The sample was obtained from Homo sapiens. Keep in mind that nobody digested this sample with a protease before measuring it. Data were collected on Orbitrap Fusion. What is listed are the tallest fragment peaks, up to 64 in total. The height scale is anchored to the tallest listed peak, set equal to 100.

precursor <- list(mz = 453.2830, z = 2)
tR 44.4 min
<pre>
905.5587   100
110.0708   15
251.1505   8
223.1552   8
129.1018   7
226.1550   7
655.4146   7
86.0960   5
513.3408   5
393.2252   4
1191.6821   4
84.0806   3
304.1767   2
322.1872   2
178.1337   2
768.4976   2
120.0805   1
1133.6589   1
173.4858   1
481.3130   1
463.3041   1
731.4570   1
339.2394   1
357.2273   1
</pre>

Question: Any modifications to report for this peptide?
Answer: No reportable modification.

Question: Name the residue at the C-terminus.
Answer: V, valine.

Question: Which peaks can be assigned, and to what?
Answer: {"84.0806": "imm K-NH3", "86.0960": "imm L/I", "110.0708": "imm H", "223.1552": "a2", "251.1505": "b2", "304.1767": "b3-H2O", "322.1872": "b3", "339.2394": "internal PKL", "357.2273": "b7-H2O^2", "393.2252": "b4", "513.3408": "y5", "655.4146": "y7", "731.4570": "b7", "768.4976": "y8", "905.5587": "precursor"}

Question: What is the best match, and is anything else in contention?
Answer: HLAAPKLGV
Chance of being right: 99%

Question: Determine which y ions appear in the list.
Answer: y5, y7 and y8.

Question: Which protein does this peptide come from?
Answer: AP-5 complex subunit beta-1 (AP5B1, Q2VPB7), residues 621 to 629.